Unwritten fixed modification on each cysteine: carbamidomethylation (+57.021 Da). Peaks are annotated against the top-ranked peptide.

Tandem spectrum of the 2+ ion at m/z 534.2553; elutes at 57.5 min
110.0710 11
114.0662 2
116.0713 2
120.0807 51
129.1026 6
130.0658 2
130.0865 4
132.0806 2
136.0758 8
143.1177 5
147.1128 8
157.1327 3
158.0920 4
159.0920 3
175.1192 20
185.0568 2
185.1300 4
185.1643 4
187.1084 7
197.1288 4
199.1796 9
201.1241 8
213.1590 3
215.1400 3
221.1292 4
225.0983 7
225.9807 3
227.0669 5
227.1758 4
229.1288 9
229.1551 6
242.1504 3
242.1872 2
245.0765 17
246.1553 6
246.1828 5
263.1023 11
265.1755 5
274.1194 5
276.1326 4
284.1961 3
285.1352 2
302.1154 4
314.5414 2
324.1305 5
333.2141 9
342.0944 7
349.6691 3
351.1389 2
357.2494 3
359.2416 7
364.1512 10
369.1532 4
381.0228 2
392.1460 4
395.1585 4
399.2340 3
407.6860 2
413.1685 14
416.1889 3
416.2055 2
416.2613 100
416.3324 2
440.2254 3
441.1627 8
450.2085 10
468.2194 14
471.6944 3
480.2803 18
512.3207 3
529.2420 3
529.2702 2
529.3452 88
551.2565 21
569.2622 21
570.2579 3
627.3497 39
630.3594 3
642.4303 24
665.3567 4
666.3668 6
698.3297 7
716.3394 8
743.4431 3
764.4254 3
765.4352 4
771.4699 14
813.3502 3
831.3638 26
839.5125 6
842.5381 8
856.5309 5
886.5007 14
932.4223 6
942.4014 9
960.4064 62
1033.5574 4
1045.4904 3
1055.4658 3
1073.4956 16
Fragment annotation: 120.08 is immonium F | 129.10 is y1-H2O | 130.09 is y1-NH3 | 147.11 is y1 | 227.07 is b2 | 229.16 is y2-NH3 | 246.18 is y2 | 333.21 is y3 | 342.09 is b3 | 413.17 is a4 | 441.16 is b4 | 480.28 is y4 | 627.35 is y5
Proposed sequence: (pyro)-QDDVFFSVK
Match confidence: high
Alternative assignments: none close
Elemental formula: C50H70N10O16
Theoretical neutral mass: 1066.4971 Da
Backbone bonds with an ion: 7 of 8
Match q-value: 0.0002
Measured neutral mass: 1066.496 Da
Likely also present: HSGSVTFDEILGIAR/3 at m/z 534.61, with 175.12 is y1 | 225.10 is b2 | 246.16 is y2 | 359.24 is y3 | 369.15 is b4 | 416.26 is y4 | 468.22 is b5 | 529.35 is y5 | 642.43 is y6 | 716.34 is b7 | 771.47 is y7 | 831.36 is b8 | 886.50 is y8 | 960.41 is b9 | 1073.50 is b10

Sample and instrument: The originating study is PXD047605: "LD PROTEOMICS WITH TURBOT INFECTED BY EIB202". Biological source: Scophthalmus maximus. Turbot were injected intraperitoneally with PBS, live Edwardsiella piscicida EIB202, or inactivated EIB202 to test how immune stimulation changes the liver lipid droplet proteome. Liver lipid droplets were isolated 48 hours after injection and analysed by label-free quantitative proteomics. Conditions of this sample: material: liver lipid droplets; time: 48 hours post-injection; treatment: PBS injection (control). Proteins were proteolysed with trypsin. Instrument: Q Exactive HF, HCD.